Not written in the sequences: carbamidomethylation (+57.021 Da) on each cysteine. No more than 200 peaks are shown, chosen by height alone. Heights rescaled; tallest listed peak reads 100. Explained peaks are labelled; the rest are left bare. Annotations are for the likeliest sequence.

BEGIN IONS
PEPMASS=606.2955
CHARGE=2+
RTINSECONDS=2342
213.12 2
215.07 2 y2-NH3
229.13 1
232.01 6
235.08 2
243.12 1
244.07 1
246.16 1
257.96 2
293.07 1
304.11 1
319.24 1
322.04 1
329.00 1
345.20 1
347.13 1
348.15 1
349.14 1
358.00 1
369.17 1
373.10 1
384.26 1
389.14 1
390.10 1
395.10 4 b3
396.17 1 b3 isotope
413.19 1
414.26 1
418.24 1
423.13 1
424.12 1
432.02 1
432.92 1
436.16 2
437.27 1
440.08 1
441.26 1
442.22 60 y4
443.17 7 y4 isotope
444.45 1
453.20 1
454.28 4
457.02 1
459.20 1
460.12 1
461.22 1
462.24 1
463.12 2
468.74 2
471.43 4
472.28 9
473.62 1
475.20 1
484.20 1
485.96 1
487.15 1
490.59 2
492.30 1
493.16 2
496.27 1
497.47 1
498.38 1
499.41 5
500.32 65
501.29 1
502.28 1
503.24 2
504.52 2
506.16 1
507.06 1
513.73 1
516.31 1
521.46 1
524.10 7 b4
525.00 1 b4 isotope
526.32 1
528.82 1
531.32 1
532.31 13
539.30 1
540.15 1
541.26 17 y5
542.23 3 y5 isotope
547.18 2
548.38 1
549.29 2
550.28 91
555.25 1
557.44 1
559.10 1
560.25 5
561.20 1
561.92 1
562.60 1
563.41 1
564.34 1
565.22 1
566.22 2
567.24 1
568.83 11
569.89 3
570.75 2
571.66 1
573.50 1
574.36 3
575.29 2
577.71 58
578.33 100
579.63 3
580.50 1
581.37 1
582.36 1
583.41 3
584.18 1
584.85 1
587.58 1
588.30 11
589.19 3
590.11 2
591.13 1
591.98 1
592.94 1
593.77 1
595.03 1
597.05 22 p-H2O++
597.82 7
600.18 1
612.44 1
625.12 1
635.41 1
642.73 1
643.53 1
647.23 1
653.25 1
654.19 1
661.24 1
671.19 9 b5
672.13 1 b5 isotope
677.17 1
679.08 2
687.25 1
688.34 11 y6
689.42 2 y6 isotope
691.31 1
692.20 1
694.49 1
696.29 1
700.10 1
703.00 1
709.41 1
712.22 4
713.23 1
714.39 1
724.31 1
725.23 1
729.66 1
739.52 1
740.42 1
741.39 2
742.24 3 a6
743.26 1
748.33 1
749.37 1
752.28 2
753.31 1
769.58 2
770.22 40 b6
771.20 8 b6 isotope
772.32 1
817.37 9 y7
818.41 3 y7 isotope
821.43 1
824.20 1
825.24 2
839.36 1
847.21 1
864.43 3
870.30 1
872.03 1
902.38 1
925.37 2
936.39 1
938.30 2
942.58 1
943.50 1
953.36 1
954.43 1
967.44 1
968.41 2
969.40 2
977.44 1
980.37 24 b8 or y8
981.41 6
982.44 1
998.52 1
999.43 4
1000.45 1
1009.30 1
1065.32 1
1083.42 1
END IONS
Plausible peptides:
1. ACYEFVPLGR: very high, 99%
Intensity explained: 29%; Bonds covered: 4 of 9; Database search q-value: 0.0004; Measured neutral mass: 1210.576 Da; Termini: one end was not made by the enzyme

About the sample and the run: Sample conditions: run type: standard; material: synthetic tryptic peptide pool. MS2 spectra: CID, acquired on Orbitrap Fusion ETD. MS2 resolution: low (0.5 m/z tolerance). These are synthetic peptides, not a digest.